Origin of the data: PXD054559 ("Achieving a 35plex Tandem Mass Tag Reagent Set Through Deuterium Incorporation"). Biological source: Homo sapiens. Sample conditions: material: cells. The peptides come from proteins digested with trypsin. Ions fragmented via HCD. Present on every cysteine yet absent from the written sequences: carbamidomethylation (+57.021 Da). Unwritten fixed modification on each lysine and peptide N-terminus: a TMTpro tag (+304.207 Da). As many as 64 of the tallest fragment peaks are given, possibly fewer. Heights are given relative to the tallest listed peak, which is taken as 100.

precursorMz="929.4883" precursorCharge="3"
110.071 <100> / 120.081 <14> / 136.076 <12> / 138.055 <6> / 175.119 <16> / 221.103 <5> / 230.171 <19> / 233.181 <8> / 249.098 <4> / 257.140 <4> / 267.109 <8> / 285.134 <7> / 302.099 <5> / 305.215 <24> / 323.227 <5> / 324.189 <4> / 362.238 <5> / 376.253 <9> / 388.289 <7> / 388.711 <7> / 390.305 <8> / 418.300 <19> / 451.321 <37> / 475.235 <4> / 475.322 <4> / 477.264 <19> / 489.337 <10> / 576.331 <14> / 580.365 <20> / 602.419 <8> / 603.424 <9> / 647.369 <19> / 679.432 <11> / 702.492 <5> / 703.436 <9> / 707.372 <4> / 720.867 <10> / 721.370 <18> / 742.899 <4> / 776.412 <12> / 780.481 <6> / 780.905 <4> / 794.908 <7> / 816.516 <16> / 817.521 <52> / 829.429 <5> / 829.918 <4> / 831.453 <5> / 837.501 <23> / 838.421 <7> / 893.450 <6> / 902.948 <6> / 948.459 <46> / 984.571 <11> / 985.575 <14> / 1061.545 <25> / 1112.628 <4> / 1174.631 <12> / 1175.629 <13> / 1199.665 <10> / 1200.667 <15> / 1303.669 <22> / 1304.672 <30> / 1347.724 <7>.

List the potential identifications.
GDVAEGDLIEHFSQFGTVEK
Probability correct: 99%

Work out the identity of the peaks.
y1 451.321, y2 580.365, y3 679.432, y4 780.481, y5 837.501, y6 984.571, y7 1112.628, y8 1199.665, b1 362.238, b2 477.264, b3 576.331, b4 647.369, b5 776.412, b7 948.459, b8 1061.545, b9 1174.631, b10 1303.669, b11++ 720.867, internal EH-H2O 249.098, internal HF-CO 257.140, internal EH 267.109, internal HF 285.134, internal EGD 302.099, H immonium 110.071, F immonium 120.081, whole tag 305.215, y6 M+1 985.575, b9 M+1 1175.629, y8 M+1 1200.667, b10 M+1 1304.672